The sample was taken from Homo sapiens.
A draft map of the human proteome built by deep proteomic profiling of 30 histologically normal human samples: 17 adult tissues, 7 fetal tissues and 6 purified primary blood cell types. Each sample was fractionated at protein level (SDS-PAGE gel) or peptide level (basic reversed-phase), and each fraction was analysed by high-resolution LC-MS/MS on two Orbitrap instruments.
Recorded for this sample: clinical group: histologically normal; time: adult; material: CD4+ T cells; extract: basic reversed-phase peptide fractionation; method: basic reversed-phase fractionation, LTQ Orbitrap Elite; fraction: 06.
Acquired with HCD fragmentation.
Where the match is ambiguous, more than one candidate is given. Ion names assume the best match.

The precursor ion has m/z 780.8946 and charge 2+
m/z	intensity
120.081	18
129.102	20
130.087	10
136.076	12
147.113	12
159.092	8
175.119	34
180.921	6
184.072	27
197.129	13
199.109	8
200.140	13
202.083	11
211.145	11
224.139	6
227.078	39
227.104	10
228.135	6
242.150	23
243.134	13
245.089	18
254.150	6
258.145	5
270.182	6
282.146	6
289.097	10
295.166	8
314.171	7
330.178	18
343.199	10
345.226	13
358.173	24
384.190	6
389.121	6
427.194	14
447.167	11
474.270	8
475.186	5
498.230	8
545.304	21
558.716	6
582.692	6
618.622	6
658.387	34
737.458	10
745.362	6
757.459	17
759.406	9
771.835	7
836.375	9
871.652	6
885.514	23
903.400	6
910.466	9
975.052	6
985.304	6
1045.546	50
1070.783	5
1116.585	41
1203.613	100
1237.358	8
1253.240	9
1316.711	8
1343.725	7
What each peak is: y1 at 175.119 | y3 at 345.226 | y4 at 474.270 | y5 at 545.304 | y6 at 658.387 | y7 at 757.459 | y8 at 885.514 | y9 at 1045.546 | y10 at 1116.585 | y11 at 1203.613 | y12 at 1316.711 | b2 at 245.089 | b3 at 358.173 | b8 at 903.400 | b2-H2O at 227.078 | b4-H2O at 427.194 | b5-H2O at 498.230 | a3 at 330.178 | NI-CO internal at 200.140 | NI internal at 228.135 | C[Carbamidomethyl]Q internal at 289.097 | IAE internal at 314.171 | SAC[Carbamidomethyl]Q internal at 447.167
Shortlist:
  [Carbamyl]-SNISAC[Carbamidomethyl]QVIAEAVR: confident
Molecular formula: C63H109N21O23S; Error: +1.3 ppm; Explained intensity: 58%; From protein: T-complex protein 1 subunit eta (CCT7, Q99832); Protein's organism: Homo sapiens; Order not shown by the fragments: S1-N2, A12-V13